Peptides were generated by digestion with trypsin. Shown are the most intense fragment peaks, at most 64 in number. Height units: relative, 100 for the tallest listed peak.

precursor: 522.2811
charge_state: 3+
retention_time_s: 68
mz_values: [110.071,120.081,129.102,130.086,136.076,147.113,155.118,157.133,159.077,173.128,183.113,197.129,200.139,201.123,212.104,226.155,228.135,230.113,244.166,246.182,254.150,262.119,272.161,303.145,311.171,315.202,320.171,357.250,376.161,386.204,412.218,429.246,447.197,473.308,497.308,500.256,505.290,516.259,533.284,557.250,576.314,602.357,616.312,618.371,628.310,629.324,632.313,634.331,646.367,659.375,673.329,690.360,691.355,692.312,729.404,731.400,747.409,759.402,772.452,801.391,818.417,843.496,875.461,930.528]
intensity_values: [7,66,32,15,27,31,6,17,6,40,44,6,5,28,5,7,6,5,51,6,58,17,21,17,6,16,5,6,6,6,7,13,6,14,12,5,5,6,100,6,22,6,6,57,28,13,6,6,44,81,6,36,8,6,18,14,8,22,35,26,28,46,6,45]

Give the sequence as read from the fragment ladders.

From precursor m/z 522.2811 and charge 3+, the neutral mass comes to 1563.821 Da.

The y series is read from the C-terminus and starts from water plus a proton (19.018):
y1 147.113: +128.095 = K
y2 244.166: +97.053 = P
y3 315.202: +71.036 = A
y4 429.246: +114.044 = N
y5 576.314: +147.068 = F
y6 690.360: +114.046 = N
y7 818.417: +128.057 = Q
Last y -> MH+ (whole peptide): 746.41 = an unresolved gap

b-ion ladder, read starting at the N-terminus, from a single proton (1.007):
b2 320.171: +319.164 = a gap that fits R + Y (order open)
b4 533.284: +213.113 = a gap that fits G + R, or N + V (order open)
b5 646.367: +113.083 = L/I
b6 747.409: +101.042 = T

Result: <gap 319.164><gap 213.113>LTQNFNAPK, incomplete where a mass is shown. L = Leu or Ile.

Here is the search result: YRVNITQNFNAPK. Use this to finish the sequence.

YR accounts for the 319.164 gap (calc. 319.164).
VN accounts for the 213.113 gap (calc. 213.111).
The peptide's calculated mass is 1563.816 Da.

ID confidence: 0.99
Ions assigned: 120.08 is Imm-F | 129.10 is y1-H2O | 130.09 is y1-NH3 | 136.08 is Imm-Y | 147.11 is y1 | 200.14 is internal NI-CO | 212.10 is internal TQ-H2O | 226.16 is y2-H2O | 228.14 is internal NI | 230.11 is internal TQ | 244.17 is y2 | 262.12 is internal NF | 303.15 is b2-NH3 | 315.20 is y3 | 320.17 is b2 | 376.16 is internal NFN | 412.22 is y4-NH3 | 429.25 is y4 | 447.20 is internal NFNA | 505.29 is a4 | 516.26 is b4-NH3 | 533.28 is b4 | 576.31 is y5 | 618.37 is a5 | 646.37 is b5 | 673.33 is y6-NH3 | 690.36 is y6 | 729.40 is b6-H2O | 747.41 is b6 | 801.39 is y7-NH3 | 818.42 is y7
Probably mixed in: LSALGEGGLVK (2+, m/z 522.31): 201.12 is b2 | 246.18 is y2 | 272.16 is b3 | 473.31 is y5 | 659.38 is y7 | 772.45 is y8 | 843.50 is y9 | 930.53 is y10